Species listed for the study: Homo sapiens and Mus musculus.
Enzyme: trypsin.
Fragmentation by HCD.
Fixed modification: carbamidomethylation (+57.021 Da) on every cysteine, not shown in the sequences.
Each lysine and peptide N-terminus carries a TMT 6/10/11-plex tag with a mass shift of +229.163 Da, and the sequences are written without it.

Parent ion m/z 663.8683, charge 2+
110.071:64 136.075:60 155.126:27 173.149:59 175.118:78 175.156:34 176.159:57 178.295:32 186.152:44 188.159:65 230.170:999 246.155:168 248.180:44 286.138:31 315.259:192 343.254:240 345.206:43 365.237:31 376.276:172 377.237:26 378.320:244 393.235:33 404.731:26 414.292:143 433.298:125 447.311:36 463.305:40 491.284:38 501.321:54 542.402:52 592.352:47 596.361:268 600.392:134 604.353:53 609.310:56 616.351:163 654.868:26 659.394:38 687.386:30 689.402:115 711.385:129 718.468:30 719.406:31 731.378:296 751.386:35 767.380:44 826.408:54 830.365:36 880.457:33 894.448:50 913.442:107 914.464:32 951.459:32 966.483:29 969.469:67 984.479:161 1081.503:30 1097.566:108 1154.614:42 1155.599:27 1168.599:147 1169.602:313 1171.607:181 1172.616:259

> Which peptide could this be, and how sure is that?
1) LASDDYGK (confidence 99%)

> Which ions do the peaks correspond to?
136.075 is Y immonium, 230.170 is intact tag, 315.259 is a1, 343.254 is b1, 376.276 is y1, 414.292 is b2, 433.298 is y2, 501.321 is b3, 596.361 is y3, 616.351 is b4, 654.868 is p-H2O++, 711.385 is y4, 731.378 is b5, 826.408 is y5, 894.448 is b6, 913.442 is y6, 951.459 is b7, 966.483 is y7-H2O, 984.479 is y7

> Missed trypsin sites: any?
Missed sites: 0.

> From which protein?
Spectrin alpha chain, non-erythrocytic 1 (SPTAN1, Q13813, Homo sapiens), residues 701 to 708 (shared; other genes: 1).

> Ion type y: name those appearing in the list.
y1, y2, y3, y4, y5, y6 and y7.